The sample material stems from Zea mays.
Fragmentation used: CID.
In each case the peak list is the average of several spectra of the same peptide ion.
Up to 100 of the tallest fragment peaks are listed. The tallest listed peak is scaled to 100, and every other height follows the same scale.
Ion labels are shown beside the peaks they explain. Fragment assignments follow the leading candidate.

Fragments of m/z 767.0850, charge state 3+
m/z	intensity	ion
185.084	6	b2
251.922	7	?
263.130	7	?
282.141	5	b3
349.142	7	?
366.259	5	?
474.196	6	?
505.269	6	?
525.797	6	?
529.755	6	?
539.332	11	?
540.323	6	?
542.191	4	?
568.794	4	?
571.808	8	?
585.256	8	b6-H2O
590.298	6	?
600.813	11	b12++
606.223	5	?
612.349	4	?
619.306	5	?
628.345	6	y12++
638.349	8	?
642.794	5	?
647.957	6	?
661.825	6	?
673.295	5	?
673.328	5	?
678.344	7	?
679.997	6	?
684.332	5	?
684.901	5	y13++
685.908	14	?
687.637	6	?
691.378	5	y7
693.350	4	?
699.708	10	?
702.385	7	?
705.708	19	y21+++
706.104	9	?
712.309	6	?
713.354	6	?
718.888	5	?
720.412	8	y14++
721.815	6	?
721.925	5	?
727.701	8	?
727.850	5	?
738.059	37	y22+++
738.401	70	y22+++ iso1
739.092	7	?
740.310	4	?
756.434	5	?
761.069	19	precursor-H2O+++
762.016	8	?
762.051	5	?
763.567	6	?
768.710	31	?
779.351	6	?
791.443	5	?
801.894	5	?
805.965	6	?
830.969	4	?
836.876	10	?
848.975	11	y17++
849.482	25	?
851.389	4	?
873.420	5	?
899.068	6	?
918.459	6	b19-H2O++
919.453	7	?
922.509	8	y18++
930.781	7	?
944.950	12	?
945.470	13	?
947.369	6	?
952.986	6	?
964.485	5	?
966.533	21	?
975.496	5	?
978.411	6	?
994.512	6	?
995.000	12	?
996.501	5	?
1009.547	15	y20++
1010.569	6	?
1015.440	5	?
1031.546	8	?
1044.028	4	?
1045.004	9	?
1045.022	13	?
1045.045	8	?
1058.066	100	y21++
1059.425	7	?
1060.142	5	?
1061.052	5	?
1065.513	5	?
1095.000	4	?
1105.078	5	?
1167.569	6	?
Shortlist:
  SPPSSFSVAALRPTLPSSAASLR [90%]
Formula: C101H167N29O32; Calculated monoisotopic mass: 2298.2332 Da; Explained intensity: 36%; Backbone bonds with an ion: 10 of 22